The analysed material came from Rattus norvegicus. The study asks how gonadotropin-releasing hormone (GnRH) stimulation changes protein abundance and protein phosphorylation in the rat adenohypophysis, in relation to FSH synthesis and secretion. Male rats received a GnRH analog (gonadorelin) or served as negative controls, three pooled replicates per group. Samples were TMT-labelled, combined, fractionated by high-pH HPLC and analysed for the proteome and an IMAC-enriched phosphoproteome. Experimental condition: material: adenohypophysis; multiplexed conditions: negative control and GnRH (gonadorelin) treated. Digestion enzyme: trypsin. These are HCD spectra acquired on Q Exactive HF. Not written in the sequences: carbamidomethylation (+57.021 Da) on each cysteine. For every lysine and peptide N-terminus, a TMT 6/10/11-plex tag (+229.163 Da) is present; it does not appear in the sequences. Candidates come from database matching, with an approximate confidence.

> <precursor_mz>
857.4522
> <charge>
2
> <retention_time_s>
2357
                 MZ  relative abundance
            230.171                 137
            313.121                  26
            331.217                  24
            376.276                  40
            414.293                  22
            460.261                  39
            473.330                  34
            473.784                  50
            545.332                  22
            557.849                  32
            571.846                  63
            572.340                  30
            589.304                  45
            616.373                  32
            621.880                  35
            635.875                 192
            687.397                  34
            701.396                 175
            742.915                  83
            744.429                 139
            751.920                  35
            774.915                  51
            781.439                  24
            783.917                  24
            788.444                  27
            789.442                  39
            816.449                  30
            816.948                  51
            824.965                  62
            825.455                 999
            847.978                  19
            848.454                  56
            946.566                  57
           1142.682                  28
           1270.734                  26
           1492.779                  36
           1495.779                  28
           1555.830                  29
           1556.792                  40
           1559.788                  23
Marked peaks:
m/z 313.121: y2
m/z 331.217: b1
m/z 460.261: b2
m/z 589.304: b3
m/z 946.566: b4
m/z 1142.682: b6
m/z 571.846: b6++
m/z 1270.734: b7
m/z 635.875: b7++
m/z 701.396: b8++
m/z 774.915: b9++
m/z 825.455: precursor-CH4SO++
m/z 848.454: precursor-H2O++
m/z 230.171: intact tag
Match: TEEKPVQMM[Oxidation]F
P(correct): 99%
Modified residues: oxidation on M9 | Theoretical neutral mass: 1712.8883 Da | Bond coverage: 8 of 9 | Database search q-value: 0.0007 | Species: Rattus norvegicus | Observed mass: 1712.890 Da | Cleavage: one end was not made by the enzyme